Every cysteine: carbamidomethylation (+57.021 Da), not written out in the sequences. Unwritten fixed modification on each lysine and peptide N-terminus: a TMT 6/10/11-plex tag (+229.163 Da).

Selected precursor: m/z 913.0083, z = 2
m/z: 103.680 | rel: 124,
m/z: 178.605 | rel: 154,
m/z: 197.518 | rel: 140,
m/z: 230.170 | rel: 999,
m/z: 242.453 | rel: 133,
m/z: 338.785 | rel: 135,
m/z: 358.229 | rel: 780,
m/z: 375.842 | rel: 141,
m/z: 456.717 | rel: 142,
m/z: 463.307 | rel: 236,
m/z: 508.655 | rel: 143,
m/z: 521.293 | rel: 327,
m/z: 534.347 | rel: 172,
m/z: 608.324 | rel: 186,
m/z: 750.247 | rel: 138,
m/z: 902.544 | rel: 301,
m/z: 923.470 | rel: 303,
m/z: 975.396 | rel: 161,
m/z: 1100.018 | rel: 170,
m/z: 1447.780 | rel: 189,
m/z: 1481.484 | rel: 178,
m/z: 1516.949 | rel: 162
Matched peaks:
* 230.170 = tag ion
* 358.229 = b_1
* 463.307 = y_2
* 521.293 = b_2
* 534.347 = y_3
* 608.324 = b_3
* 902.544 = y_7
* 923.470 = b_6
Shortlist:
- QYSTVDGPLTASK (firm)
Modifications: only the fixed ones | Elemental formula: C75[13C]8H135N17[15N]2O26 | Monoisotopic mass: 1824.0035 Da | Error: -0.8 ppm | Share of listed intensity explained: 61% | Backbone bonds with an ion: 6 of 12 | Organism: Homo sapiens | Precursor neutral mass: 1824.002 Da | Order not fixed by the main ion series: T4-D6, G7-T10, S12-K13

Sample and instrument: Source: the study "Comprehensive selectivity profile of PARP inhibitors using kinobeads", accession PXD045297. The sample analysed here came from Homo sapiens. Sample conditions: material: lysate mix of HEK293, K-562, HepG2 cells and placenta; method: kinobeads pull-down, TMT labelled. The enzyme used for digestion was trypsin.